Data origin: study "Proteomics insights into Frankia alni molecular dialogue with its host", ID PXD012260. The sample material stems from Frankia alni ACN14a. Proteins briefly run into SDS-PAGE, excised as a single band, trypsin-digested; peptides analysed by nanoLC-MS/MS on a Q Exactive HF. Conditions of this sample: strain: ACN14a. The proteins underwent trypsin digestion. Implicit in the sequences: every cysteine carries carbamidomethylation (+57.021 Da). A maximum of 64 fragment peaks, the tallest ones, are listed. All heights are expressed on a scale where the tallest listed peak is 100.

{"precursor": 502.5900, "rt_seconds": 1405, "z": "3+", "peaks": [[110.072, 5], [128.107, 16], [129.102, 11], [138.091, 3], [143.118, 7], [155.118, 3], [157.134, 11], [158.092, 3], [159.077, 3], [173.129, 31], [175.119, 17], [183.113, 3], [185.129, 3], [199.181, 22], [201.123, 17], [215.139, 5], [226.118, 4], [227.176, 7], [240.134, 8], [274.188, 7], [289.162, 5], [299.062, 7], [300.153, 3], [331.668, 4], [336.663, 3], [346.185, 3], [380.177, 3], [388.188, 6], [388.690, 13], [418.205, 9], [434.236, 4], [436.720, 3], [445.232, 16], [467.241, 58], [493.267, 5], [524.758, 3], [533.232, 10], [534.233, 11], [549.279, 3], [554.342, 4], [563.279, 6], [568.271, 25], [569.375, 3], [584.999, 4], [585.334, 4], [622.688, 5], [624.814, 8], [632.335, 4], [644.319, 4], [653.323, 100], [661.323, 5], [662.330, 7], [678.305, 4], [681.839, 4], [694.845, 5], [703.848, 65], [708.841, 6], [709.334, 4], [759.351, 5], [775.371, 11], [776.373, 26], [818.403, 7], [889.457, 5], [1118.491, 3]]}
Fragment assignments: 175.119 y1 +R, 434.236 y4 +TSA, 563.279 y5 +E, 678.305 y6 +D, 467.241 y8^2 +VR, 524.758 y9^2 +D, 568.271 y10^2 +S, 624.814 y11^2 +I, 653.323 y12^2 +G, 703.848 y13^2 +T, 201.123 b2 +VT, 158.092 y1-17, 644.319 y12-18^2, 694.845 y13-18^2, 183.113 b2-18, 240.134 b3-18, 173.129 a2, 159.077 int(TG)
Possible peptides: {"VTGISDVRDETSAR": "99%"}
Mods: none; Mass error: +0.0 ppm; Matched intensity: 54%; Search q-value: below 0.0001; From protein: DNA gyrase subunit A (gyrA, Q0RUP1); Protein positions: 293-306; Taxon: Frankia alni